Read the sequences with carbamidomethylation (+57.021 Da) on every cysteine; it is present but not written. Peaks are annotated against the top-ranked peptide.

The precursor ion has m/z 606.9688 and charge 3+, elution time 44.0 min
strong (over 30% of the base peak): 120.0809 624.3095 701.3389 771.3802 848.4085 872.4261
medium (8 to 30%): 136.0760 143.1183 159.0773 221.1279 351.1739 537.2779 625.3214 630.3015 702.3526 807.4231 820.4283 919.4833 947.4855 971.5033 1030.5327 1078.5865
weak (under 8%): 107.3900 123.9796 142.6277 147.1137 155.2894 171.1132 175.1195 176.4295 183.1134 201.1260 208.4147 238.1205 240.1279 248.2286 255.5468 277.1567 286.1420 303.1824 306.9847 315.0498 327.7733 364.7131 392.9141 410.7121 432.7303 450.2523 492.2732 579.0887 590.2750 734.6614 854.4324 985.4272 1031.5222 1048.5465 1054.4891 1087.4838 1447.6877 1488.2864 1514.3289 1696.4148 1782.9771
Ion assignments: 175.1195 y1 +R, 303.1824 y2 +Q, 450.2523 y3 +F, 537.2779 y4 +S, 624.3095 y5 +S, 771.3802 y6 +F, 872.4261 y7 +T, 971.5033 y8 +V, 630.3015 b5, 701.3389 b6 +A, 351.1739 b6++, 848.4085 b7 +F, 947.4855 b8 +V, 854.4324 y7-H2O, 919.4833 a8, 183.1134 VT-H2O internal, 201.1260 VT internal, 120.0809 imm. F
Ranking:
- NRFPDAFVTFSSFQR (0.99)
Modified residues: none
Chemical formula: C84H119N23O23
Precursor error: -0.2 ppm
Matched intensity: 64%
Bonds covered: 10 of 14
Taxon: Homo sapiens
Order not fixed by the main ion series: N1-D5

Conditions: Sample: Homo sapiens. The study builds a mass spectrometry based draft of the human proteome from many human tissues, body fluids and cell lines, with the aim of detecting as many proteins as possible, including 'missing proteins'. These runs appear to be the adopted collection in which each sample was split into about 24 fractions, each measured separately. These are HCD spectra.